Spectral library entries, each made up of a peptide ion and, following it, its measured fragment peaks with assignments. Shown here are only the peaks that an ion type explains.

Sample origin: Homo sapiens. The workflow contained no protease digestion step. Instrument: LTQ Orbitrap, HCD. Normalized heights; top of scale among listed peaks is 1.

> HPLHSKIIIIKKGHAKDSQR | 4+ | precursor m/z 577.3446
110.071 | 0.55 = imm. H
199.180 | 0.14 = internal II-28
216.133 | 0.11 = internal SK
227.175 | 0.15 = internal II
235.118 | 0.39 = b2
330.191 | 0.20 = b3-18
341.689 | 0.12 = b6-18^2
350.697 | 0.29 = b6^2
390.208 | 0.24 = y3
398.232 | 0.29 = b7-18^2
407.238 | 0.37 = b7^2
449.725 | 0.16 = y8^2
463.781 | 0.22 = b8^2
498.633 | 0.20 = y13^3
505.232 | 0.17 = y4
513.774 | 0.31 = y9^2
520.322 | 0.15 = b9^2
536.328 | 0.15 = y14^3
543.078 | 0.40 = y19^4
543.329 | 0.40 = y19^4 13C
563.325 | 0.16 = internal PLHSK
572.840 | 1.00 = p-18^4
573.090 | 0.84 = p-17^4
633.328 | 0.18 = y5
634.363 | 0.70 = y11^2
653.722 | 0.29 = y17^3
682.377 | 0.12 = b6-18
690.905 | 0.86 = y12^2
704.367 | 0.19 = y6
723.769 | 0.81 = y19^3
747.446 | 0.85 = y13^2
803.989 | 0.43 = y14^2
841.425 | 0.11 = y7
898.445 | 0.33 = y8
911.548 | 0.11 = y16^2
1026.538 | 0.16 = y9
Conf.: 99%